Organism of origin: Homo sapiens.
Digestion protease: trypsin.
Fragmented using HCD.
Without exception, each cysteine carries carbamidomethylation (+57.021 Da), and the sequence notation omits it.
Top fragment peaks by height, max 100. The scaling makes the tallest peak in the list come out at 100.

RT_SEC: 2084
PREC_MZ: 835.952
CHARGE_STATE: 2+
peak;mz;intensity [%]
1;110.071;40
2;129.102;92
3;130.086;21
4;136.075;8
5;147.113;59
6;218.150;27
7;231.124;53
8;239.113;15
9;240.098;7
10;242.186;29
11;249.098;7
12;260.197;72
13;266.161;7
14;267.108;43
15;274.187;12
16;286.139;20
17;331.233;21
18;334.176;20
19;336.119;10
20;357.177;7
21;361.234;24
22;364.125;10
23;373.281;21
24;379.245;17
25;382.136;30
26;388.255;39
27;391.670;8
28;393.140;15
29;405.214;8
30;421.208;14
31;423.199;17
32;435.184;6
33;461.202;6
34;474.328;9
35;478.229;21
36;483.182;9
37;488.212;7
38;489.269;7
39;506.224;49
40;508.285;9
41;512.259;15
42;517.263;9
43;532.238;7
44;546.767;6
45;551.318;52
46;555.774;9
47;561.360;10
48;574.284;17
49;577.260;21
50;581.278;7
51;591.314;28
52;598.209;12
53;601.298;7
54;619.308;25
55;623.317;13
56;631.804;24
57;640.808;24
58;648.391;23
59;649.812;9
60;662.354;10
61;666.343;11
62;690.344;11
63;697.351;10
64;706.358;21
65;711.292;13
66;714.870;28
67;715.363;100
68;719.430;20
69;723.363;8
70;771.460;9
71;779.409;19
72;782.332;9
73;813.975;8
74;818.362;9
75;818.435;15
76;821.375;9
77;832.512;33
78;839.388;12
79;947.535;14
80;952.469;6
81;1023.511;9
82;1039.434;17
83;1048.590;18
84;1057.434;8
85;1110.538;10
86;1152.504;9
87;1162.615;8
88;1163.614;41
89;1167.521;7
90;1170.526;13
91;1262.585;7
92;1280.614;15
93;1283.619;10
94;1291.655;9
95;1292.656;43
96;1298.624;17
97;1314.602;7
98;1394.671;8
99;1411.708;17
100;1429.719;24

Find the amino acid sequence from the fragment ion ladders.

In neutral form, the 2+ precursor at m/z 835.952 has a mass of 1669.889 Da.

y ions: C-terminus first, starting mass water plus a proton (19.018):
y1 147.113: +128.095 = K
y2 260.197: +113.084 = L/I
y3 373.281: +113.084 = L/I
y4 474.328: +101.047 = T
y5 561.360: +87.032 = S
y6 648.391: +87.031 = S
y7 719.430: +71.039 = A
y8 832.512: +113.082 = L/I
y9 947.535: +115.023 = a gap consistent with D
y10 1048.590: +101.055 = T
y11 1163.614: +115.024 = D
y12 1292.656: +129.042 = E
y13 1429.719: +137.063 = H
Delta (MH+ - last y): 241.18 = tentatively K + L/I, order unknown

b ladder, read from the N-terminal end, beginning with a proton (1.007):
b2 242.186: +241.179 = tentatively K + L/I, order unknown
b3 379.245: +137.059 = H
b4 508.285: +129.040 = E
b5 623.317: +115.032 = D
b7 839.388: +216.071 = tentatively D + T, or E + S, order unknown
b8 952.469: +113.081 = L/I
b9 1023.511: +71.042 = A
b10 1110.538: +87.027 = S
b12 1298.624: +188.086 = tentatively S + T, order unknown
b13 1411.708: +113.084 = L/I
Beyond the last b ion, up to the whole peptide (MH+, less water): 241.18 = tentatively K + L/I, order unknown

Partial sequence: <gap 241.179>HEDT<gap 115.023>LASSTLLK. L = Leu or Ile.

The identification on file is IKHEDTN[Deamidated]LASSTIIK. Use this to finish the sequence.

- IK: calculated 241.179, observed 241.179
- N[Deamidated]: calculated 115.027, observed 115.023
The peptide's calculated mass is 1669.889 Da.

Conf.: confident
What each peak is: 110.071 H immonium | 129.102 y1-18 | 130.086 y1-17 | 147.113 y1 | 239.113 internal HE-28 | 242.186 b2 | 249.098 internal HE-18 | 260.197 y2 | 266.161 internal KH | 267.108 internal HE | 361.234 b3-18 | 364.125 internal HED-18 | 373.281 y3 | 379.245 b3 | 382.136 internal HED | 474.328 y4 | 483.182 internal HEDT | 508.285 b4 | 512.259 b9(2+) | 546.767 b10-18(2+) | 555.774 b10(2+) | 561.360 y5 | 623.317 b5 | 640.808 b12-18(2+) | 648.391 y6 | 649.812 b12(2+) | 697.351 b13-18(2+) | 706.358 b13(2+) | 715.363 y13(2+) | 719.430 y7 | 779.409 y14(2+) | 821.375 b7-18 | 832.512 y8 | 839.388 b7 | 947.535 y9 | 952.469 b8 | 1023.511 b9 | 1048.590 y10 | 1110.538 b10 | 1163.614 y11 | 1280.614 b12-18 | 1292.656 y12 | 1298.624 b12 | 1394.671 b13-17 | 1411.708 b13 | 1429.719 y13